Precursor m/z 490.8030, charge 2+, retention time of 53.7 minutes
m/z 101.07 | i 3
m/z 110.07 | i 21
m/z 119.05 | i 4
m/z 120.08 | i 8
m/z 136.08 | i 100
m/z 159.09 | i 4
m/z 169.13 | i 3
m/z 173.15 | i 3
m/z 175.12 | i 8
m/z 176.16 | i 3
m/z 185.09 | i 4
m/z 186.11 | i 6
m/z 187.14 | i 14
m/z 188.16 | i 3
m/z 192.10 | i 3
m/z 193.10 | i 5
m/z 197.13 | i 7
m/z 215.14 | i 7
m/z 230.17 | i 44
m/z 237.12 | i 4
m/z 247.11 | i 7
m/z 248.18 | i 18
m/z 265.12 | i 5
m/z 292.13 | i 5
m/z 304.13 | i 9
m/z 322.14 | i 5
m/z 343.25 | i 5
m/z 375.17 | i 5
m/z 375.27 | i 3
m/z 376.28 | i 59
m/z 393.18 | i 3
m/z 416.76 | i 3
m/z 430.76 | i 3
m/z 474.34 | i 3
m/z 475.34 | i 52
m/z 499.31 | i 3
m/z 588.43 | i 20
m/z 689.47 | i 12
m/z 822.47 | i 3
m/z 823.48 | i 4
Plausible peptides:
1) AGYTLVK[TMT6plex] (highly likely, 95%)
Modified residues: a TMT 6/10/11-plex tag on K7
Share of listed intensity explained: 75%
Organism: Bos taurus
What each peak is: [(101.07, "a2"), (136.08, "Imm-Y"), (187.14, "int TL-CO"), (197.13, "int TL-H2O"), (215.14, "int TL"), (230.17, "tag ion"), (237.12, "int YT-CO"), (247.11, "int YT-H2O"), (265.12, "int YT"), (292.13, "b3"), (304.13, "int GYT-H2O"), (322.14, "int GYT"), (375.17, "b4-H2O"), (376.28, "y1"), (393.18, "b4"), (475.34, "y2"), (588.43, "y3"), (689.47, "y4")]

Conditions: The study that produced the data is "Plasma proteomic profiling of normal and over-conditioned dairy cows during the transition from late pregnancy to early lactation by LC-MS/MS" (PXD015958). Sampled organism(s): Bos taurus. The study asks how the plasma proteome of dairy cows changes during the transition from late pregnancy to early lactation, and whether it differs between over-conditioned (high body condition score) and normal cows. Plasma from 5 cows per group at days -49, +7 and +21 relative to calving was measured by TMT 10plex quantitative proteomics, with a pooled internal standard in each plex. Sample conditions: strain: Holstein; material: blood plasma. The protease used was trypsin. Instrument of acquisition: Q Exactive Plus.